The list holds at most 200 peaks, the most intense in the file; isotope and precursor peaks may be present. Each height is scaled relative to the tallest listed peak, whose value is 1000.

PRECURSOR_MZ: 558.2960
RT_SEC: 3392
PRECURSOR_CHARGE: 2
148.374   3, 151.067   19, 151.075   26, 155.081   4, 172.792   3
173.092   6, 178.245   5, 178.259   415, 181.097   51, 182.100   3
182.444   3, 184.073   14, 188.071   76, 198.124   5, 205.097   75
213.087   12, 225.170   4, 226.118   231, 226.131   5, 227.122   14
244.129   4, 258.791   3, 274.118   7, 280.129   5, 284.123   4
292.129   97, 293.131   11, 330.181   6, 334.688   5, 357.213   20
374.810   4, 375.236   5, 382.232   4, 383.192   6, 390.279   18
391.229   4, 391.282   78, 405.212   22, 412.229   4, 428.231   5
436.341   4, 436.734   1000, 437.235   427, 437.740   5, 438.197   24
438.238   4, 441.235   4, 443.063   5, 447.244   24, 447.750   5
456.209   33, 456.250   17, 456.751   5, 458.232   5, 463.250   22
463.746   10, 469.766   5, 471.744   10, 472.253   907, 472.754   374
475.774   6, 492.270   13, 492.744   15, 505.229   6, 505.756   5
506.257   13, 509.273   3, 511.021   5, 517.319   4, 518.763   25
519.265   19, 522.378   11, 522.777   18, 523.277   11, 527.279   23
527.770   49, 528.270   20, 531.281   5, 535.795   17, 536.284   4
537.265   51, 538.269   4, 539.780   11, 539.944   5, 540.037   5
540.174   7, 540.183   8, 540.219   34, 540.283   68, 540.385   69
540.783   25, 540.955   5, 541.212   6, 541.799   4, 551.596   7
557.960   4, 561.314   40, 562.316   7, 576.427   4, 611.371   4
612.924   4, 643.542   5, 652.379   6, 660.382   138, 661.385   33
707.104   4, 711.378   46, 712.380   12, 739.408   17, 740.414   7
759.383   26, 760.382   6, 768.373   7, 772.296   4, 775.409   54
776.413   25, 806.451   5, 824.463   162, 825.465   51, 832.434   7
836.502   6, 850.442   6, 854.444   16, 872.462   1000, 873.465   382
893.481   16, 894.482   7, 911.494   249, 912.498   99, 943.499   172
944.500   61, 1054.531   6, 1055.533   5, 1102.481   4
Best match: ATAPDVRISW (prob. 99%)
Modified residues: none
Formula: C50H78N14O15
Monoisotopic mass: 1114.5771 Da
Bonds covered: 9 of 9
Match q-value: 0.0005
Protein match: Paired immunoglobulin-like type 2 receptor alpha (PILRA, Q9UKJ1)
Species: Homo sapiens
Observed mass: 1114.577 Da
Ion assignments: 436.73 = y7++; 872.46 = y7; 472.25 = y8++; 437.24 = y7++ isotope; 873.47 = y7 isotope; 472.75 = y8++ isotope; 911.49 = b9; 226.12 = b3-H2O; 943.50 = y8; 824.46 = b8; 660.38 = y5; 912.50 = b9 isotope; 292.13 = y2; 205.10 = y1; 944.50 = y8 isotope; 775.41 = y6; 825.47 = b8 isotope; 537.27 = b6-H2O; 711.38 = b7; 561.31 = y4; 456.21 = b5; 661.39 = y5 isotope; 776.41 = y6 isotope; 438.20 = b5-H2O; 447.24 = b9-H2O++; 405.21 = y3; 463.25 = y8-H2O++; 522.78 = y9++; 456.25 = b9++; 854.44 = y7-H2O; 893.48 = b9-H2O; 227.12 = b3-H2O isotope; 712.38 = b7 isotope; 213.09 = internal PD; 293.13 = y2 isotope; 523.28 = y9++ isotope; 274.12 = y2-H2O; 894.48 = b9-H2O isotope; 562.32 = y4 isotope; 173.09 = b2; 383.19 = internal APDV; 806.45 = b8-H2O; 437.74 = y7++ 2nd isotope; 456.75 = b9++ isotope; 155.08 = b2-H2O; 284.12 = internal APD; 538.27 = b6-H2O isotope; 438.24 = y7++ 3rd isotope; 244.13 = b3

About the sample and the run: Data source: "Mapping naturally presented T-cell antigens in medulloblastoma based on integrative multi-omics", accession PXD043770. Taxonomy: Homo sapiens. Tissue lysed in CHAPS buffer; HLA-I (W6/32) and HLA-II (Tü39/L243) immunoaffinity purification, TFA elution, ultrafiltration; some ZipTip C18 desalted, others direct injection; label-free DDA on Orbitrap Fusion Lumos. Recorded for this sample: material: brain tumor tissue; clinical group: medulloblastoma; extract: HLA class I immunoprecipitation (W6/32). Note that the peptides were measured with no protease digestion. Precursors were fragmented using CID; instrument: Orbitrap Fusion Lumos.